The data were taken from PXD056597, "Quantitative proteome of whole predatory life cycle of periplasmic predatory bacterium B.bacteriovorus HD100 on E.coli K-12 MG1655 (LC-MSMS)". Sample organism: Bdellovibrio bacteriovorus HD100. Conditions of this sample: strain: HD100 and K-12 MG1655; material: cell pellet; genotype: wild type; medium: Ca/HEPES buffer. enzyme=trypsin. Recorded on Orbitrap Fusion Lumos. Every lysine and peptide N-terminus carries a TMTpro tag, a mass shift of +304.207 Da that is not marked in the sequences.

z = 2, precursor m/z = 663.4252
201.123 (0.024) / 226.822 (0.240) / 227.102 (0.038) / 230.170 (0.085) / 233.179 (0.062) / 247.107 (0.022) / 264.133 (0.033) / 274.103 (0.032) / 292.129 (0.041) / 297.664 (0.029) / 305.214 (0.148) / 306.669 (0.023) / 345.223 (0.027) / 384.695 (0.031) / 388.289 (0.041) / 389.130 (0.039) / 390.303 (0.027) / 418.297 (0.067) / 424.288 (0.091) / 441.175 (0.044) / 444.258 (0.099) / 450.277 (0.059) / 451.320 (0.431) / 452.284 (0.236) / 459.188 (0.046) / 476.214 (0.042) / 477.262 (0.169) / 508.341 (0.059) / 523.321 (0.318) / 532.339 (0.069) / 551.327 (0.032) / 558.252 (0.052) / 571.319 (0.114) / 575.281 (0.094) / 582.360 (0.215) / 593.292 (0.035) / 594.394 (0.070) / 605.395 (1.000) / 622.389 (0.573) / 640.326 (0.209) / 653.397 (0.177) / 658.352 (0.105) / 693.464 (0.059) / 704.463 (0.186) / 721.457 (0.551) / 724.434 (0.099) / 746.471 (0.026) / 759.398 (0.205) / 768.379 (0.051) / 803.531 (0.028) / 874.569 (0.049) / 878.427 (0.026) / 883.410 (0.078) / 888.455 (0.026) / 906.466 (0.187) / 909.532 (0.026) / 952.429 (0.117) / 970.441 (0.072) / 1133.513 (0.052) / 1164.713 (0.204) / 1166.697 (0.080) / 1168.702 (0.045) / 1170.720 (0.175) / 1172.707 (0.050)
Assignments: 451.320 y(1); 508.341 y(2); 605.395 y(3); 704.463 y(4); 803.531 y(5); 874.569 y(6); 452.284 b(1); 523.321 b(2); 622.389 b(3); 721.457 b(4); 424.288 a(1); 594.394 a(3); 693.464 a(4); 305.214 whole tag
What it could be:
1. FAVVPGK - 0.99
PTMs: only the fixed ones
Molecular formula: C51[13C]14H106N10[15N]4O14
Monoisotopic mass: 1324.8364 Da
Matched intensity: 49%
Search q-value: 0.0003